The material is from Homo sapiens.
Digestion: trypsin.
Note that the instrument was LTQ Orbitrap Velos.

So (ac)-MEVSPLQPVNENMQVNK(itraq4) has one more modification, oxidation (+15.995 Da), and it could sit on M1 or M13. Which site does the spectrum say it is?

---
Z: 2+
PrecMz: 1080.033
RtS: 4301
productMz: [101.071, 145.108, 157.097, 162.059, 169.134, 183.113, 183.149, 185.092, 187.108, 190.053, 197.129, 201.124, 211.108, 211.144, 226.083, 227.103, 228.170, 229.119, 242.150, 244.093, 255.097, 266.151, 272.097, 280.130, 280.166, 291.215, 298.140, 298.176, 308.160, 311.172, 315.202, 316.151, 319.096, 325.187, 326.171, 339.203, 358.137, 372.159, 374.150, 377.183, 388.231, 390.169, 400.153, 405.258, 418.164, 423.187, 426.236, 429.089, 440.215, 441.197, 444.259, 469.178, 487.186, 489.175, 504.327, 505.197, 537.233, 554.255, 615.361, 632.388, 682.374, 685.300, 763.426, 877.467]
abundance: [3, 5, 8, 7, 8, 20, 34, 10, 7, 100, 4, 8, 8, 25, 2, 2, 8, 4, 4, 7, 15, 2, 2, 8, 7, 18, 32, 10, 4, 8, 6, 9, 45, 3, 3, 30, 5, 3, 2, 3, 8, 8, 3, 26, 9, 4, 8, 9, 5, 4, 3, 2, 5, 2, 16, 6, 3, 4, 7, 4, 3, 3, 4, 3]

ion(s): b1 at 190.053, b2 at 319.096 and b3 at 418.164 | fits: M1 | does not fit: M13. M1 carries the modification: (ac)-M(ox)EVSPLQPVNENMQVNK(itraq4).

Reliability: 0.99
Ion assignments:
| m/z | ion |
|---|---|
| 190.053 | b1 |
| 319.096 | b2 |
| 183.149 | internal PL-CO |
| 298.140 | internal EVS-H2O |
| 339.203 | internal PLQ |
| 405.258 | y2 |
| 211.144 | internal PL |
| 291.215 | y1 |
| 504.327 | y3 |
| 255.097 | b2-CH4SO |
| 185.092 | internal SP |
| 298.176 | internal SPL |
| 418.164 | b3 |
| 316.151 | internal EVS |
| 390.169 | a3 |
| 201.124 | internal EV-CO |
| 388.231 | y2-NH3 |
| 169.134 | internal PV-CO |
| 311.172 | internal PVN |
| 426.236 | internal SPLQ |
| 157.097 | internal SP-CO |
| 211.108 | internal EV-H2O |
| 615.361 | y4-NH3 |
| 280.166 | internal SPL-H2O |
| 244.093 | internal NE |
| 162.059 | a1 |
| 187.108 | internal VS |
| 505.197 | b4 |
| 487.186 | b4-H2O |
| 145.108 | cleaved tag |
| 440.215 | internal PVNE |
| 358.137 | internal NEN |
| 242.150 | internal LQ |
| 441.197 | b4-CH4SO |
| 763.426 | y5 |
| 632.388 | y4 |
| 554.255 | internal PVNEN |
| 229.119 | internal EV |
| 197.129 | internal PV |
| 400.153 | b3-H2O |
| 877.467 | y6 |
| 685.300 | internal PVNENM |
| 325.187 | internal QPV |
| 101.071 | Imm-Q |
| 489.175 | internal NENM |
| 374.150 | internal NMQ |
| 226.083 | internal NE-H2O |